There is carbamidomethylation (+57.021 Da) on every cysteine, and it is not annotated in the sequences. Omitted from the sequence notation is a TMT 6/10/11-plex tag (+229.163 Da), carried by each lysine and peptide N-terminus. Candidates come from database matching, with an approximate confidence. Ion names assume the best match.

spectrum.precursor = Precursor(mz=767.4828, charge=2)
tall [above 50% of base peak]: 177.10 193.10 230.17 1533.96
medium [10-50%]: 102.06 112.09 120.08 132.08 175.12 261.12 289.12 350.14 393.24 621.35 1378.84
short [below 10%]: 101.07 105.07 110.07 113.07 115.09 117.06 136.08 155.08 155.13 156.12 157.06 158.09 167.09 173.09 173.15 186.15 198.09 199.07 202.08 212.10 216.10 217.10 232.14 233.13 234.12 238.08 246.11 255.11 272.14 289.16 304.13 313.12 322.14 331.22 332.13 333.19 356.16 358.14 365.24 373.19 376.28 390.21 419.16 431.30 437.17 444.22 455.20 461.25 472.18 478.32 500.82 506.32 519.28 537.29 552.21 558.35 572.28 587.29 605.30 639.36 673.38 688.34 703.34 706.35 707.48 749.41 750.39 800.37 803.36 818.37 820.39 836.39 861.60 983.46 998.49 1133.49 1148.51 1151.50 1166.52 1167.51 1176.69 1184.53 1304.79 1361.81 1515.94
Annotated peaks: 101.07 imm. Q, 230.17 tag ion, 331.22 b1, 376.28 y1, 558.35 b3, 673.38 b4, 861.60 y3, 1533.96 p
Plausible peptides:
1. TLNDKQK (good, 85%)
PTMs: only the fixed ones | Calculated mass: 1532.9495 Da | Error: +1.0 ppm | Intensity explained: 17% | Backbone bonds with an ion: 4 of 6 | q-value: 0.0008 | Organism: Cupriavidus necator | Measured neutral mass: 1532.951 Da | Order not shown by the fragments: L2-N3, K5-Q6

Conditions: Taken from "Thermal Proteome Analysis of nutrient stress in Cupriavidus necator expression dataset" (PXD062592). The sample was sourced from Cupriavidus necator H16. Sample conditions: strain: H16; material: cells. Cleaved with trypsin. For these measurements the instrument was Q Exactive. Processing: isotope clusters collapsed and converted to charge 1; other peaks left as measured.